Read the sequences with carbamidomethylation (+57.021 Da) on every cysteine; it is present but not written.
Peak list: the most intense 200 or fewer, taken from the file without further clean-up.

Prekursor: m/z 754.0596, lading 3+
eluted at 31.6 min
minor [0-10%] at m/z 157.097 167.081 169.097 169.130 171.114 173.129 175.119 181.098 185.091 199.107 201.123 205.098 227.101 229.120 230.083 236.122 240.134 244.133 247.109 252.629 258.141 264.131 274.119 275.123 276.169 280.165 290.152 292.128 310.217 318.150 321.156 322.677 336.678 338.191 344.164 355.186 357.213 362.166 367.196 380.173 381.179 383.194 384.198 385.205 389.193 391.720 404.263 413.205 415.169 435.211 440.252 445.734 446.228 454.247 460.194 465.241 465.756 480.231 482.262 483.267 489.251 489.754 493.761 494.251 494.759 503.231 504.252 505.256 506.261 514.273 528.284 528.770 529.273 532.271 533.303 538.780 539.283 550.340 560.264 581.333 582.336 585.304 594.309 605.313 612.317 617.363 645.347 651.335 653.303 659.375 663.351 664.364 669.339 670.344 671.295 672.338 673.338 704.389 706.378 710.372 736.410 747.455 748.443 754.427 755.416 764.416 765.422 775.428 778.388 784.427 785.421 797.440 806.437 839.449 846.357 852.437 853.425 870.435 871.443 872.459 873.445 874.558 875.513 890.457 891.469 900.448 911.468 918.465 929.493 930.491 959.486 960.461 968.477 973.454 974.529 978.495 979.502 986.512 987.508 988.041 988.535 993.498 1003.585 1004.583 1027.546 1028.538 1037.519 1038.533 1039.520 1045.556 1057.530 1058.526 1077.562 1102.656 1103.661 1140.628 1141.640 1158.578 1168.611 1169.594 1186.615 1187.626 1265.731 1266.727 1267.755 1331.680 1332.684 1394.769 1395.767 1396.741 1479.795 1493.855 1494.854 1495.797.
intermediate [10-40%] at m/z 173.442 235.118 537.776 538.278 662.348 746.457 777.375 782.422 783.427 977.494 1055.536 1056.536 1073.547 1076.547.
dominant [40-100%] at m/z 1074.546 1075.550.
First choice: HPYTLGLFGSIPSLDEEKTR, 99%
PTMs: none | Molecular formula: C102H158N26O32 | Mass error: +1.5 ppm | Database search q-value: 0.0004 | Measured neutral mass: 2259.157 Da | Stretches of unproven order: H1-P2, Y3-L5
Peaks accounted for: 157.097 -> internal-PS-CO; 167.081 -> internal-PS-H2O; 171.114 -> internal-LG; 173.129 -> internal-SI-CO; 175.119 -> y1+; 185.091 -> internal-PS; 201.123 -> internal-SI; 205.098 -> internal-FG; 229.120 -> internal-LD; 235.118 -> b2+; 236.122 -> b2+ iso1; 274.119 -> internal-FGS-H2O; 275.123 -> internal-FGS-H2O iso1; 276.169 -> y2+; 292.128 -> internal-FGS; 322.677 -> y5-H2O++; 380.173 -> b3-H2O+; 381.179 -> b3-H2O+ iso1; 389.193 -> y6++; 391.720 -> b7++; 404.263 -> y3+; 413.205 -> internal-PSLD; 445.734 -> y7++; 465.241 -> b8++; 489.251 -> y8++; 489.754 -> y8++ iso1; 493.761 -> b9++; 528.770 -> y9-H2O++; 529.273 -> y9-H2O++ iso1; 533.303 -> y4+; 537.776 -> y9++; 538.278 -> y9++ iso1; 538.780 -> y9++ iso2; 539.283 -> y9++ iso3; 585.304 -> y10-H2O++; 594.309 -> y10++; 612.317 -> b5+; 651.335 -> b6-H2O+; 662.348 -> y5+; 663.351 -> y5+ iso1; 669.339 -> b6+; 670.344 -> b6+ iso1; 754.427 -> a7+; 764.416 -> b7-H2O+; 765.422 -> b7-H2O+ iso1; 777.375 -> y6+; 782.422 -> b7+; 783.427 -> b7+ iso1; 784.427 -> b7+ iso2; 872.459 -> y7-H2O+; 873.445 -> y7-NH3+; 890.457 -> y7+; 911.468 -> b8-H2O+; 929.493 -> b8+; 930.491 -> b8+ iso1; 959.486 -> y8-H2O+; 960.461 -> y8-NH3+; 977.494 -> y8+; 978.495 -> y8+ iso1; 979.502 -> y8+ iso2; 986.512 -> b9+; 987.508 -> b9+ iso1; 1045.556 -> a10+; 1055.536 -> b10-H2O+; 1056.536 -> b10-H2O+ iso1; 1057.530 -> b10-H2O+ iso2; 1058.526 -> b10-H2O+ iso3; 1073.547 -> b10+; 1074.546 -> y9+; 1075.550 -> y9+ iso1; 1076.547 -> y9+ iso2; 1168.611 -> b11-H2O+; 1186.615 -> b11+; 1187.626 -> y10+; 1331.680 -> y12+; 1332.684 -> y12+ iso1

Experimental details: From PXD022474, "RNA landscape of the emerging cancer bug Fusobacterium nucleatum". Species: Fusobacterium nucleatum subsp. nucleatum ATCC 23726. Sample conditions: strain: ATCC 23726. The sample was digested using trypsin. The fragmentation method was HCD, and the measurements were made on Orbitrap Fusion.